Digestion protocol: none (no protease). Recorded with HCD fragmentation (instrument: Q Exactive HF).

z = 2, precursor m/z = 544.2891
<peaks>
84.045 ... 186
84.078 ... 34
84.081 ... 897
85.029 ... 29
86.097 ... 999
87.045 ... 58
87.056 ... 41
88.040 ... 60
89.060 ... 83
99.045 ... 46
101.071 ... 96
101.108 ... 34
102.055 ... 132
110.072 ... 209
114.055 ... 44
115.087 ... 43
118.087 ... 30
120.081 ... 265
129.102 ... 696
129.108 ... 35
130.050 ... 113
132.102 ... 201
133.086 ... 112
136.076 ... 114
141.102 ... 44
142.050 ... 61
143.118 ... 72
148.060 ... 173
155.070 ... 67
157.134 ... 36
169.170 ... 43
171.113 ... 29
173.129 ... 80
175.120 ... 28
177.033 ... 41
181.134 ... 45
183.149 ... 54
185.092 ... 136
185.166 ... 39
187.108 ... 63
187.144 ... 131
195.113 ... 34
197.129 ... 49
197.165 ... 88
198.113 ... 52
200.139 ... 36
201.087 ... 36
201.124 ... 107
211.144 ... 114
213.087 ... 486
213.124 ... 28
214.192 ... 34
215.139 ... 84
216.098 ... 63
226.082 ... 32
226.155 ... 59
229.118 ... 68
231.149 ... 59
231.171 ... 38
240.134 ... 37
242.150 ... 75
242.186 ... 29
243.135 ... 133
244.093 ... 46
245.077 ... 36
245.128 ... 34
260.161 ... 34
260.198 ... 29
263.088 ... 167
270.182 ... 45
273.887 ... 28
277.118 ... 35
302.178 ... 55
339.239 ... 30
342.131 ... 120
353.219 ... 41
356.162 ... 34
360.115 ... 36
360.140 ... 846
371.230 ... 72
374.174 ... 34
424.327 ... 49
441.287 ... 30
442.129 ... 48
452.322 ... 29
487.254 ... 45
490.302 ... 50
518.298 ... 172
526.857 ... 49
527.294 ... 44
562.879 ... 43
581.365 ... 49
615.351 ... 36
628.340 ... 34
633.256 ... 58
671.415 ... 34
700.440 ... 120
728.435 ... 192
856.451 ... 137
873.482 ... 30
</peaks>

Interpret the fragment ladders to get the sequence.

Charge 2+ and m/z 544.2891 put the neutral mass of the precursor at 1086.564 Da.

y fragments, read from the C-terminus, starting with one water and one proton (19.018):
y1 148.060: +129.042 = E
y2 263.088: +115.028 = D
y3 360.140: +97.052 = P
What remains between the final y ion and the whole peptide (MH+)? 727.43 = an open gap

b ions read from the N-terminal end; the starting point is a proton (1.007):
b2 242.186: +241.179 = possibly K + L/I (order not shown)
b3 371.230: +129.044 = E
b4 518.298: +147.068 = F
b5 615.351: +97.053 = P
b6 728.435: +113.084 = L/I
The last b ion falls 341.13 short of MH+ minus water, which corresponds to an open gap

That gives [gap 241.179]EFPLPDE; these steps do not settle the rest. Read L as L or I.

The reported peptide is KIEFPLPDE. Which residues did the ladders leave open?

Gap 241.179 -> KI (241.179)
The peptide's calculated mass is 1086.560 Da.

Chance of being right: 99%
Fragment matches:
148.060 → y1
263.088 → y2
360.140 → y3
242.186 → b2
371.230 → b3
518.298 → b4
615.351 → b5
728.435 → b6
130.050 → y1-H2O
245.077 → y2-H2O
342.131 → y3-H2O
353.219 → b3-H2O
101.108 → a1
214.192 → a2
490.302 → a4
700.440 → a6
356.162 → internal EFP-H2O
374.174 → internal EFP
487.254 → internal IEFP
84.045 → imm(E-H2O)
84.081 → imm(K-NH3)
86.097 → imm(L/I)
88.040 → imm(D)
102.055 → imm(E)
120.081 → imm(F)